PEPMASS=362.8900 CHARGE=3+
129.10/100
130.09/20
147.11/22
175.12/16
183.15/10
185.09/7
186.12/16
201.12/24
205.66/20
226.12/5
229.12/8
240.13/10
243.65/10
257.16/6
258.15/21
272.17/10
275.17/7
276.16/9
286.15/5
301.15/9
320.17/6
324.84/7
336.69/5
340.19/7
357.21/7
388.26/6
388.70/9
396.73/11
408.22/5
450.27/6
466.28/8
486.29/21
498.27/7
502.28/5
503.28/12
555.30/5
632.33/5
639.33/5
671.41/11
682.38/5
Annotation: 129.10 (b2^2+), 201.12 (internal VE-CO), 147.11 (y1), 258.15 (y2-H2O), 130.09 (y1-NH3), 503.28 (y4), 276.16 (y2), 229.12 (internal VE), 357.21 (precursor-NH3^3+), 632.33 (y5)
Candidate: KKVVELNEK
Conf.: very high
Mods: none
Error: +3.4 ppm
Protein match: Coiled-coil domain-containing protein 170 (CCDC170, Q8IYT3)
Residues: 138-146
Precursor neutral mass: 1085.648 Da

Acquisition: Source organism: Homo sapiens. Sample conditions: strain: A375 melanoma cell line; material: cells; extract: streptavidin enrichment of biotinylated proteins. Digested with trypsin. Fragment spectra were generated by HCD and measured on Q Exactive.